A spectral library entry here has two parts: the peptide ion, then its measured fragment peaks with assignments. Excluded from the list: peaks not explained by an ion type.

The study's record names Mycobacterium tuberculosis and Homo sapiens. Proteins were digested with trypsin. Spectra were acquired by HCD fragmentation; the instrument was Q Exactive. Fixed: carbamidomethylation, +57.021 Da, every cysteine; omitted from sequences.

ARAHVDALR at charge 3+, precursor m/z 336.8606
110.071 100 H immonium
112.087 10 R-NH3 immonium
158.092 8 y1-NH3
175.119 78 y1
211.119 26 b2-NH3
215.103 6 internal VD
218.624 8 b4^2
228.144 13 b2
271.177 12 y2-NH3
325.671 30 b6^2
355.697 7 y6^2
359.240 62 y3
408.246 40 a4
436.241 94 b4
474.264 74 y4
573.329 9 y5
ID confidence: firm, 99%